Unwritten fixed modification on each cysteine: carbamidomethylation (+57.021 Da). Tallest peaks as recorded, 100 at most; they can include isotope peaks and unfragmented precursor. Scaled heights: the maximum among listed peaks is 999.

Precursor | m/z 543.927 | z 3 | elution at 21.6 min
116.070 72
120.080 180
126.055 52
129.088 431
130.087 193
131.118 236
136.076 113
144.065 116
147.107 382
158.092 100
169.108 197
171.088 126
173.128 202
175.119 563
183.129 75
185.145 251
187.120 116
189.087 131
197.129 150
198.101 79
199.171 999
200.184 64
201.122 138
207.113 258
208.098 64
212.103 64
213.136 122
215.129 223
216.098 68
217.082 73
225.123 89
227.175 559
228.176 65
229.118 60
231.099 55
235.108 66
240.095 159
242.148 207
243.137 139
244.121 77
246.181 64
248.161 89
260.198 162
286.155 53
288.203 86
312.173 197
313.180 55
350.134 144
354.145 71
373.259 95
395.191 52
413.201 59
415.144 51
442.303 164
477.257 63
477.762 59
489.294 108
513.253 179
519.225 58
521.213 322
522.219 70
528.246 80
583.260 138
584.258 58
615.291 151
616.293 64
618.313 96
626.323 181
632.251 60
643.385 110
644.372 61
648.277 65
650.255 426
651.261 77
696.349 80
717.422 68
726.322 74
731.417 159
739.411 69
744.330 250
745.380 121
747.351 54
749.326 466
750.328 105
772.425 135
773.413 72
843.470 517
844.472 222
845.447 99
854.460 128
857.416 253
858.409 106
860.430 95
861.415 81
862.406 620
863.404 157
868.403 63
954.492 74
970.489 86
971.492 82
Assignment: VDSTEQIIESSEHR (90%)
Modified residues: none
Calculated mass: 1628.7642 Da
Intensity explained: 12%
Backbone bonds with an ion: 7 of 13
Source protein: Interphotoreceptor matrix proteoglycan 2 (Impg2, Q80XH2)
Order not shown by the fragments: V1-Q6, S11-E12
Assignments: y1-NH3 at 158.092; y1 at 175.119; y2 at 312.173; y4 at 528.246; y5 at 615.291; y5 isotope at 616.293; y6-H2O at 726.322; y6 at 744.330; y7 at 857.416; y8 at 970.489; y8 isotope at 971.492

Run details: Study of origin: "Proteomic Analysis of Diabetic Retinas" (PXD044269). The specimen is from Mus musculus. The sample: strain: C57BL/6J; material: retina; extract: global proteome (no glycan enrichment). Digestion of the proteins employed trypsin. What were the spectra measured on? LTQ Orbitrap Velos.